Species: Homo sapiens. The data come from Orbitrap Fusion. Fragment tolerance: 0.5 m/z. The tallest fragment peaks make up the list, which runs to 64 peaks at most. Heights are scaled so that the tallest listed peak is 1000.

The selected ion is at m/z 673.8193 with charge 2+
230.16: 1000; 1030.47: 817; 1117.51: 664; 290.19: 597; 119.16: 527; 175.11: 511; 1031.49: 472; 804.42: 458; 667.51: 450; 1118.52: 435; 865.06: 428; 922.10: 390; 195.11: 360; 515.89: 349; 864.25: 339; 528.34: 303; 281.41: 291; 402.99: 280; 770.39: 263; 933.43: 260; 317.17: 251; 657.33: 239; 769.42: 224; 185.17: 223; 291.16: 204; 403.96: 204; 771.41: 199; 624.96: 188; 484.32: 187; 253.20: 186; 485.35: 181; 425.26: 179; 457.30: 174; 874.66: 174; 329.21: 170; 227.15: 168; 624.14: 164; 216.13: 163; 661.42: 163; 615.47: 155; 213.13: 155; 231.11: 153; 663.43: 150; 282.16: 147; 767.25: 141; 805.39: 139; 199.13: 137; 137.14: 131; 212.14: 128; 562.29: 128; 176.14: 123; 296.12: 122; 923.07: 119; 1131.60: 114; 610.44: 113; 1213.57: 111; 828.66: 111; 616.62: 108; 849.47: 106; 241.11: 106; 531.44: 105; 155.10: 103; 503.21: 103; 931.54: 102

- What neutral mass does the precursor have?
  By the relation M = (m/z − 1.00728) × 2, M is 1345.624 Da.

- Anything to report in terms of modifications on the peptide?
  Yes, the peptide bears a heavy SILAC label on K12.

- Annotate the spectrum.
  155.10: y1, 329.21: y3, 457.30: y4, 528.34: y5, 657.33: y6, 804.42: y7, 402.99: y7++, 933.43: y8, 1030.47: y9, 515.89: y9++, 1117.51: y10, 230.16: b2, 317.17: b3, 137.14: y1-H2O, 212.14: b2-H2O, 213.13: b2-NH3, 805.39: y7 isotope, 1031.49: y9 isotope, 1118.52: y10 isotope

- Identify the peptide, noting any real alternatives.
    TQSPEFEAQSSK[Label:13C(6)15N(2)] (0.99)

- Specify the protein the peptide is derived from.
  Zinc finger protein 768 (ZNF768, Q9H5H4), residues 158 to 169.

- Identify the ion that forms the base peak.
  The ion at m/z 230.16 is b2, corresponding to the first 2 residues (TQ), charge 1+.

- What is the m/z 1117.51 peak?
  m/z 1117.51 is identified as y10, representing the last 10 residues (SPEFEAQSSK), charge 1+.

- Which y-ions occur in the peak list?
  y1, y3, y4, y5, y6, y7, y8, y9 and y10.